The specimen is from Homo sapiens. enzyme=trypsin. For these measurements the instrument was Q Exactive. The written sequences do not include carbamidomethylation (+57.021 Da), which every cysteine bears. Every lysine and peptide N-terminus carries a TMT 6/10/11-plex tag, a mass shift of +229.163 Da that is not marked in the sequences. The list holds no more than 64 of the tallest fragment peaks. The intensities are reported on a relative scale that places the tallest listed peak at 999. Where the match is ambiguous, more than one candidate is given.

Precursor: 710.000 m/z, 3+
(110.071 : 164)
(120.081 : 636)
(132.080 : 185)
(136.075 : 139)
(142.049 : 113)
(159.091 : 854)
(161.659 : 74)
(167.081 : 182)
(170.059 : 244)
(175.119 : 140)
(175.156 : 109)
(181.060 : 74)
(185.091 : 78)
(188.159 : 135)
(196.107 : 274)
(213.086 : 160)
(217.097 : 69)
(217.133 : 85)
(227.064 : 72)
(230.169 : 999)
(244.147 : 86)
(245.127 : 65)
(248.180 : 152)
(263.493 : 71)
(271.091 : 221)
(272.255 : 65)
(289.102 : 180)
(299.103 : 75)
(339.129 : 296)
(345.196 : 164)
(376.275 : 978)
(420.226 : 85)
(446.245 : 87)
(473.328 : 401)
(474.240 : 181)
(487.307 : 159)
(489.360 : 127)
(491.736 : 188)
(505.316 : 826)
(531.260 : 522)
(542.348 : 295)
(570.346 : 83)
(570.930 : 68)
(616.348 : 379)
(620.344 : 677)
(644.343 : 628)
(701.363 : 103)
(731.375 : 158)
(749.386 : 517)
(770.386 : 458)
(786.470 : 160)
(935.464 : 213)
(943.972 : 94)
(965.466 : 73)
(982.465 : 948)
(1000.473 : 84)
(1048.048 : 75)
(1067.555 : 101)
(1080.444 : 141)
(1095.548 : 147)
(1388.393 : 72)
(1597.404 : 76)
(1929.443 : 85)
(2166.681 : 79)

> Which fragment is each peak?
y1	376.275
y2	505.316
y3	620.344
y4	749.386
y5	935.464
b1	345.196
b2	474.240
b3	531.260
b4	644.343
b5	701.363
b8	1080.444
y2-H2O	487.307
y4-H2O	731.375
b6-H3PO4	770.386
b8-H3PO4	982.465
b9-H3PO4	1095.548
a2	446.245
a4	616.348
internal PD-CO	185.091
internal PD	213.086
imm(W)	159.091
whole tag	230.169

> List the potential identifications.
  DEGIGS(+79.97)PDIWEDEK, 0.99

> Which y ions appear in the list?
y1, y2, y3, y4 and y5.